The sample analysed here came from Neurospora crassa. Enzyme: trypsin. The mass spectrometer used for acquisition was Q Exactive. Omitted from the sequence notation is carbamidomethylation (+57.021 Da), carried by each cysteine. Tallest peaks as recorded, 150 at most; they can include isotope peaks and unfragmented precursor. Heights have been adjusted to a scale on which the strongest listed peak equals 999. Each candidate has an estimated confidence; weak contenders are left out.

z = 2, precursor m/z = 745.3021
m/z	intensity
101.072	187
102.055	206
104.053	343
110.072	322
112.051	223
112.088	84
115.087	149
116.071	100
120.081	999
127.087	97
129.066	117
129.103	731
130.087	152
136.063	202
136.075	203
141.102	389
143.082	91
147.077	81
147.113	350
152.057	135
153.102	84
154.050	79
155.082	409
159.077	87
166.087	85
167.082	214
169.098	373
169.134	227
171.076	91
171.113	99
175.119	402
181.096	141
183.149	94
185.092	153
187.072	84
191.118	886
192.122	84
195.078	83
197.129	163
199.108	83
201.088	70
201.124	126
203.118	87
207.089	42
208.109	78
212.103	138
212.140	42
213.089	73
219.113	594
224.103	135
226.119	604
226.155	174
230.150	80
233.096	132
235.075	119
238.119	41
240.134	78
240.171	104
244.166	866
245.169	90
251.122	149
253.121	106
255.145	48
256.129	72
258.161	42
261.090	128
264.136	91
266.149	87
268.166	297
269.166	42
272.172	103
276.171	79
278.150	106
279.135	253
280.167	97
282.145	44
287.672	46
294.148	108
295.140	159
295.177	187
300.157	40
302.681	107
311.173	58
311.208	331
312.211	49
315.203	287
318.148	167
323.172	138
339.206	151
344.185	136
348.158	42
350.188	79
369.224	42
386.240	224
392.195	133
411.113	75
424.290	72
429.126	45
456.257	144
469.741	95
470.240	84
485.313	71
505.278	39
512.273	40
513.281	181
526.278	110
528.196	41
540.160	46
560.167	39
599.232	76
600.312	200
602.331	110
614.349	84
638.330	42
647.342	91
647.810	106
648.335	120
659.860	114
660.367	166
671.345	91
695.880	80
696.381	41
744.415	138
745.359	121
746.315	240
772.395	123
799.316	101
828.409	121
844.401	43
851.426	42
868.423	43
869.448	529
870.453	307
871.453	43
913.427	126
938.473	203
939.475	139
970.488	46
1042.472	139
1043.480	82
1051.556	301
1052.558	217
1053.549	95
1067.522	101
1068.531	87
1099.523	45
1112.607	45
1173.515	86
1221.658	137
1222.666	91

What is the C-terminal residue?
K (lysine).

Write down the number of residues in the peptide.
13 residues long.

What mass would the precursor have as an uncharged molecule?
1488.590 Da, i.e. (m/z − 1.00728) × 2.

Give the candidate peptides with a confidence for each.
AFMES(ph)DDEVAAPK
Posterior probability: 0.99

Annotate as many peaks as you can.
- 147.113: y1 +K
- 244.166: y2 +P
- 315.203: y3 +A
- 386.240: y4 +A
- 485.313: y5 +V
- 614.349: y6 +E
- 844.401: y8 +DD
- 219.113: b2 +AF
- 129.103: y1-H2O
- 130.087: y1-NH3
- 226.155: y2-H2O
- 913.427: y9-H3PO4
- 1042.472: y10-H3PO4
- 1173.515: y11-H3PO4
- 191.118: a2
- 240.134: int(AAP)
- 282.145: int(EVA-H2O)
- 300.157: int(EVA)
- 339.206: int(VAAP)
- 102.055: E immonium
- 104.053: M immonium
- 120.081: F immonium
- 192.122: a2 isotope
- 245.169: y2 isotope
- 1043.480: y10-H3PO4 isotope

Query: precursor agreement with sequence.
The error is +3.5 ppm relative to the theoretical m/z of 745.2995.

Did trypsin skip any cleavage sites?
None.